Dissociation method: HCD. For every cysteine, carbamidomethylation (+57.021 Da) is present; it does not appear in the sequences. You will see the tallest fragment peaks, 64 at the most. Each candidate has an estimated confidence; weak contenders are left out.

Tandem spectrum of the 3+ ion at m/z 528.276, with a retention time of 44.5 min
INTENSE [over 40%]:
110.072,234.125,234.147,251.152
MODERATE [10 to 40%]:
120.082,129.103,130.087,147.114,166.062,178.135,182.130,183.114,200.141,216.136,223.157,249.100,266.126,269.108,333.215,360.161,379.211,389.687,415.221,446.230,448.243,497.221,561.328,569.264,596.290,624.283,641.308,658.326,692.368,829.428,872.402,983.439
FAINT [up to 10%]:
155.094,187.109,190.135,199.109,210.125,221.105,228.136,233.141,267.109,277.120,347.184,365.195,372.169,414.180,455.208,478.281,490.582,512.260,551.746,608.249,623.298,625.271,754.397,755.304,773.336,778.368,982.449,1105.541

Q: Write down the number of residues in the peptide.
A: Residues: 13.

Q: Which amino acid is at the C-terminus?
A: K (lysine).

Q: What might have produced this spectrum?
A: LHQVFEHMLDVSK - 99%

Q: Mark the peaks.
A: 110.072: immonium H, 251.152: b2+, 234.147: y2+, 129.103: y1-H2O+, 333.215: y3+, 130.087: y1-NH3+, 692.368: y6+, 223.157: a2+, 147.114: y1+, 561.328: y5+, 379.211: b3+, 120.082: immonium F, 360.161: int. MLD, 497.221: int. HMLD, 216.136: y2-H2O+, 266.126: int. HQ, 249.100: int. EH-H2O, 448.243: y4+, 200.141: int. QV-CO, 829.428: y7+, 658.326: y11-NH3++, 269.108: int. HM, 415.221: y7++, 446.230: b7++, 414.180: int. FEH, 754.397: b6+, 267.109: int. EH, 1105.541: y9+, 365.195: int. HQV, 478.281: b4+, 228.136: int. QV, 187.109: int. VS, 490.582: y12+++, 277.120: int. FE, 233.141: b2-H2O+